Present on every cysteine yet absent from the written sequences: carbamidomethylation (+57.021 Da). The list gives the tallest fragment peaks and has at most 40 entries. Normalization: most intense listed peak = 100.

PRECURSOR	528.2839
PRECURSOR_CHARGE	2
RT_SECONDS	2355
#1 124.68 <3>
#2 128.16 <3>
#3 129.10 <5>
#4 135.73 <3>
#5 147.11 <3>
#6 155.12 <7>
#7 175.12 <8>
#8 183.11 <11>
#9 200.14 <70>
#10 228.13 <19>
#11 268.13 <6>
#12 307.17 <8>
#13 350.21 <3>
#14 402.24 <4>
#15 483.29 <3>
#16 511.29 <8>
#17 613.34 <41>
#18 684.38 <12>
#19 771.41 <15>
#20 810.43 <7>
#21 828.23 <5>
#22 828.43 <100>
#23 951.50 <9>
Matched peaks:
175.12	y1
200.14	a2
228.13	b2
268.13	b3-NH3
307.17	y5(2+)
402.24	y3
613.34	y5
684.38	y6
771.41	y7
810.43	y8-H2O
828.43	y8
Candidate sequences:
1. NIGSAPNAK(fo)R, probable, 90%
Formula: C43H74N16O15; Theoretical neutral mass: 1054.5520 Da; Intensity explained: 82%; Cleavages seen: 6 of 9; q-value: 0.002; Taxon: Saccharomyces cerevisiae; Neutral mass: 1054.553 Da

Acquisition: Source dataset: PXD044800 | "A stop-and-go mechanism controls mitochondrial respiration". This one is from Saccharomyces cerevisiae. The study asks how assembly of respiratory complex IV and ATP synthase (complex V) is coordinated in yeast mitochondria, identifying the protein Mra1 as a brake on complex IV assembly. Mitochondria from wild-type and knockout yeast were analysed by complexome profiling (blue-native gel slices) and by differential label-free proteomics of triplicate mitochondrial preparations. Experimental condition: material: mitochondria. Digestion of the proteins employed trypsin. Measured on Orbitrap Exploris 480.